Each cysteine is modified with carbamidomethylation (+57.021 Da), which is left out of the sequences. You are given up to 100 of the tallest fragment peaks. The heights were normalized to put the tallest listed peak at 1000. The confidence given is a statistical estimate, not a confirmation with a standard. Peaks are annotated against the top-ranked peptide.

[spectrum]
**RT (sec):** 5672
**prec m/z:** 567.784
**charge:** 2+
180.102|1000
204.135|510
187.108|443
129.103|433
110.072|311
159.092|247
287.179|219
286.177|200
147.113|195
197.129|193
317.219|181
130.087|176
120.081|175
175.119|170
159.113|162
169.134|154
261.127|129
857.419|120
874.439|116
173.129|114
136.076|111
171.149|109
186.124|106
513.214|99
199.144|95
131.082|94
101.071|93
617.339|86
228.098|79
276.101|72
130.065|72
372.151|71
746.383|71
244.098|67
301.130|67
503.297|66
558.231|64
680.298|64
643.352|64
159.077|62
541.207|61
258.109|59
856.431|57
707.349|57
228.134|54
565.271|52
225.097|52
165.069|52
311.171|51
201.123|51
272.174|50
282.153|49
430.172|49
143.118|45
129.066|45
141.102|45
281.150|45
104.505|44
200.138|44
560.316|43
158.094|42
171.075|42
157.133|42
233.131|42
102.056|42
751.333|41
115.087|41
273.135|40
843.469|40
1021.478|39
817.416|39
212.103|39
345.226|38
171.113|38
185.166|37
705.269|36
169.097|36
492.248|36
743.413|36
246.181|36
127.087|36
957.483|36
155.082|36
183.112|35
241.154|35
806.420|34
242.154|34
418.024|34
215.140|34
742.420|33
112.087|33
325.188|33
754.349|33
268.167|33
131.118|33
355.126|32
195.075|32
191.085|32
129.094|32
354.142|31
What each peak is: y1 +K at 147.113 | y2 +G at 204.135 | y3 +I at 317.219 | y4 +W at 503.297 | y5 +N at 617.339 | y6 +E at 746.383 | y7 +Q at 874.439 | y8 +M[Oxidation] at 1021.478 | b2 +LM[Oxidation] at 261.127 | y1-H2O at 129.103 | y1-NH3 at 130.087 | y2-H2O at 186.124 | y2-NH3 at 187.108 | y7-H2O at 856.431 | y7-NH3 at 857.419 | y8-CH4SO at 957.483 | b2-CH4SO at 197.129 | b3-CH4SO at 325.188 | b6-CH4SO at 754.349 | a2 at 233.131 | int. QEN-H2O at 354.142 | int. QEN at 372.151 | int. ENW at 430.172 | int. QENW at 558.231 | Imm-Q at 101.071 | Imm-E at 102.056 | Imm-W at 159.092
Plausible peptides:
- LM[Oxidation]QENWIGK (99%)
Mods: oxidation on M2
Elemental formula: C50H79N13O15S
Theoretical neutral mass: 1133.5539 Da
Matched intensity: 39%
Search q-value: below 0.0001
Taxon: Bordetella bronchiseptica
Neutral mass: 1133.553 Da
Residues the ladder does not order: none

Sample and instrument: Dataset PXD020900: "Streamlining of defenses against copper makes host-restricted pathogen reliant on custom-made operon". Species of origin: Bordetella bronchiseptica. The sample: material: cells; medium: Stainer-Scholte medium. Digestion: trypsin. Spectra from Q Exactive.